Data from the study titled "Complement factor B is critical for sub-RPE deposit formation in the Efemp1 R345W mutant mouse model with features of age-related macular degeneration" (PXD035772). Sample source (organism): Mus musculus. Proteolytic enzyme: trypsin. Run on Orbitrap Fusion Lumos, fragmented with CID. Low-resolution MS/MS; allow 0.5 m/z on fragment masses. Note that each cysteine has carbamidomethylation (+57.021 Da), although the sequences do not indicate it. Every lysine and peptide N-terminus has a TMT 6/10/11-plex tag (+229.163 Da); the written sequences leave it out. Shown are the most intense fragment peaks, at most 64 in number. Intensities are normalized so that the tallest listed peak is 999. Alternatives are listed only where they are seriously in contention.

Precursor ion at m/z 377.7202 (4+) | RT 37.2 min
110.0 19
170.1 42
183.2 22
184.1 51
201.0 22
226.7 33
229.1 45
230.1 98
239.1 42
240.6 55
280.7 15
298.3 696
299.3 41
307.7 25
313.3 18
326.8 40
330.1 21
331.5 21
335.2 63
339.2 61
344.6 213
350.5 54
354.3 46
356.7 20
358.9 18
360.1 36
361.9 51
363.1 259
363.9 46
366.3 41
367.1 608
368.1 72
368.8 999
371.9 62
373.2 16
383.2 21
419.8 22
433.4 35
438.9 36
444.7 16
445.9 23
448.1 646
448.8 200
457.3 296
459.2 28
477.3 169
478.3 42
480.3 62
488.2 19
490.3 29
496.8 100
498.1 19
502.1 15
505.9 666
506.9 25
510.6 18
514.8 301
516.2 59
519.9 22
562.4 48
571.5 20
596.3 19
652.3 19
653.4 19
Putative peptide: HLDGIEHTK
Probability: 99%
Mods: only the fixed ones; Chemical formula: C61[13C]8H112N16[15N]2O19; Intensity explained: 59%; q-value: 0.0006; From protein: PALM2-AKAP2 fusion protein (Pakap, O54931); Position in protein: 522-530; Species: Mus musculus; Order not shown by the fragments: G4-E6, T8-K9
Peak assignments:
298.3,b3++
505.9,y7-H2O++
448.1,b6++
367.1,b1+
514.8,y7++
457.3,y6++
363.1,y4-H2O++
344.6,b7+++
477.3,y2+
368.1,b1+ M+1
480.3,b2+
339.2,a1+
478.3,y2+ M+1
571.5,y8++